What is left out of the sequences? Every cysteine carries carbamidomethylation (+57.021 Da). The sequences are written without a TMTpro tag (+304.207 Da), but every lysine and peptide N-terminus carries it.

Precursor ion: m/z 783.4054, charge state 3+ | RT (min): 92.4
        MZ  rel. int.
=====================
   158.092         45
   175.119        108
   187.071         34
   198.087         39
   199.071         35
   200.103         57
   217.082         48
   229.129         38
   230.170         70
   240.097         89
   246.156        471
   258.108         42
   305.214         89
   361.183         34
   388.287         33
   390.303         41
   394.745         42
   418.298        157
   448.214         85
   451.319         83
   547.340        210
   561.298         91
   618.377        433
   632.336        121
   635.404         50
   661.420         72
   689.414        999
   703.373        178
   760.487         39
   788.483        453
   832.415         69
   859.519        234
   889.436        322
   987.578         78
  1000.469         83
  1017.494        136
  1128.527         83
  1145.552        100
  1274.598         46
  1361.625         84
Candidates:
1. LEAAVAQSEQQGEAALSDAR | 0.99
Elemental formula: C91[13C]7H163N27[15N]2O37; Theoretical neutral mass: 2347.1940 Da; Error: +0.1 ppm; Backbone bonds with an ion: 19 of 19; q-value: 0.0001; Measured neutral mass: 2347.194 Da
Annotated peaks: y1-NH3 at 158.092; y1 at 175.119; internal GE at 187.071; internal SE-H2O at 199.071; internal AQ at 200.103; internal SE at 217.082; y2-NH3 at 229.129; internal EQ-H2O at 240.097; y2 at 246.156; internal EQ at 258.108; intact tag at 305.214; y3 at 361.183; a1 at 390.303; b1 at 418.298; y4 at 448.214; b2 at 547.340; y5 at 561.298; b3 at 618.377; y6 at 632.336; a4 at 661.420; b4 at 689.414; y7 at 703.373; a5 at 760.487; b5 at 788.483; y8 at 832.415; b6 at 859.519; y9 at 889.436; b7 at 987.578; y10-NH3 at 1000.469; y10 at 1017.494; y11-NH3 at 1128.527; y11 at 1145.552; y12 at 1274.598; y13 at 1361.625

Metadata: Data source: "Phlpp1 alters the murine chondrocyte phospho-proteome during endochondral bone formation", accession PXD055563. The sample analysed here came from Mus musculus. Experimental condition: material: chondrocytes; extract: total protein (unenriched); fraction: 04. Proteolysis was carried out with trypsin. Mass spectrometer: Orbitrap Fusion Lumos.